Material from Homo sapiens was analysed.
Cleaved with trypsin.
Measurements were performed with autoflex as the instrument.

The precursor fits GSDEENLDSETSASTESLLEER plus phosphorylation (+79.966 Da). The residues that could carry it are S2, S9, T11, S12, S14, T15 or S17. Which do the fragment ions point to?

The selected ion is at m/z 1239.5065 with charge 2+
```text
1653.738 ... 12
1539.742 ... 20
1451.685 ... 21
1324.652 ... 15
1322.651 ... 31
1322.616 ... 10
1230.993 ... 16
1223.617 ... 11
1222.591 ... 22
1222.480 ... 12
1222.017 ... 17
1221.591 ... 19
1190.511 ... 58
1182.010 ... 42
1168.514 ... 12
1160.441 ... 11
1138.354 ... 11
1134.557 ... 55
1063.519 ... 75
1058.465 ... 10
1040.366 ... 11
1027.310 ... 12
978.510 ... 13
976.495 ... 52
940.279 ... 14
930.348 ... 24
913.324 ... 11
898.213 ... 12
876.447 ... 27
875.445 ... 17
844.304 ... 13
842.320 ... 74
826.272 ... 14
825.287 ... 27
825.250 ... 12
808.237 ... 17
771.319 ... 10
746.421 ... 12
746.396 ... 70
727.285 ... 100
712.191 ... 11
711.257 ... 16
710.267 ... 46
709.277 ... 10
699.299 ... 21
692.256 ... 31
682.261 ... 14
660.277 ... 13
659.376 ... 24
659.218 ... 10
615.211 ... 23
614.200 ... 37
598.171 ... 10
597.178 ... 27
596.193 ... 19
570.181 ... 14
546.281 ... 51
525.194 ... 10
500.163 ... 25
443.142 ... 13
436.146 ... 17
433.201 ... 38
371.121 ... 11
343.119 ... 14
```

Compatible with b7 at 825.250, b8 at 940.279 and y15 at 1653.738: S2. Not compatible: S9. A fit to b8 at 940.279, y12 at 1322.651 and y13 at 1451.685 is obtained with S2 and not with T11. Fits S2, not S12: y11 at 1221.591, y12 at 1322.651 and y13 at 1451.685. GS[Phospho]DEENLDSETSASTESLLEER, modified at S2.

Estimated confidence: confident, 99%
Fragment annotation: b7-H3PO4 727.285, y9 1063.519, b8-H3PO4 842.320, y6 746.396, precursor-H3PO4²⁺ 1190.511, y10 1134.557, y8 976.495, y4 546.281, y3 433.201, b6-H3PO4 614.200, y12 1322.651, b5-H3PO4 500.163, y5 659.376, y11+i 1222.591, y13 1451.685, y11 1221.591, b7-NH3 808.237, y7 875.445, precursor-NH3²⁺ 1230.993, b8 940.279, y15 1653.738, b7 825.250, b9 1027.310, b6 712.191, b4-H3PO4 371.121, b10-H2O 1138.354